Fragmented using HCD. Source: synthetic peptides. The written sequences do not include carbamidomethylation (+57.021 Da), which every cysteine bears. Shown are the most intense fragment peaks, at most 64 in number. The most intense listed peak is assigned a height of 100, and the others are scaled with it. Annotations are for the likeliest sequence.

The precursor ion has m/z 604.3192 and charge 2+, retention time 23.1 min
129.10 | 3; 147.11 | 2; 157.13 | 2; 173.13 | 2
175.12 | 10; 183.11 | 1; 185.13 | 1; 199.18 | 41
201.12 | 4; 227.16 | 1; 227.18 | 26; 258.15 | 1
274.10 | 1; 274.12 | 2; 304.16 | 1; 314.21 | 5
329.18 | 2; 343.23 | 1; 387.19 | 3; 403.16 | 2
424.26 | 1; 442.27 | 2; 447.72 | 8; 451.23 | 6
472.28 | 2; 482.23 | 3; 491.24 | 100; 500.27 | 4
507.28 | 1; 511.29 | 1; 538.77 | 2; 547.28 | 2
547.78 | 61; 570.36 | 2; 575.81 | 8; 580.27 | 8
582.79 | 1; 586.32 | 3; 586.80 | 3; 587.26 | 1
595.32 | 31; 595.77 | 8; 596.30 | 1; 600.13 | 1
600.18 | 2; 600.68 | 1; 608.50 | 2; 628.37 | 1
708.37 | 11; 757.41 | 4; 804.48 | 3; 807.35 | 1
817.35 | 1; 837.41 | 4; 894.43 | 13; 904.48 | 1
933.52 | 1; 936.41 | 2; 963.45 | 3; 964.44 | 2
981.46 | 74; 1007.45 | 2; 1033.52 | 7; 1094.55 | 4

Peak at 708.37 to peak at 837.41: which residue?
For a gap of 129.04, the match is glutamate (E), with residue mass 129.04.

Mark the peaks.
m/z 175.12: y1
m/z 304.16: y2
m/z 451.23: y3
m/z 580.27: y4
m/z 708.37: y5
m/z 837.41: y6
m/z 894.43: y7
m/z 447.72: y7++
m/z 981.46: y8
m/z 491.24: y8++
m/z 1094.55: y9
m/z 547.78: y9++
m/z 227.18: b2
m/z 314.21: b3
m/z 500.27: b5
m/z 628.37: b6
m/z 757.41: b7
m/z 904.48: b8
m/z 1033.52: b9
m/z 963.45: y8-H2O
m/z 964.44: y8-NH3
m/z 482.23: y8-H2O++
m/z 538.77: y9-H2O++
m/z 199.18: a2
m/z 472.28: a5
m/z 595.32: precursor-H2O++
m/z 173.13: internal LS-CO
m/z 183.11: internal LS-H2O
m/z 201.12: internal LS
m/z 258.15: internal EK
m/z 274.10: internal SGE
m/z 387.19: internal EKE

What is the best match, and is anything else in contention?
{"ILSGEKEFER": "99%"}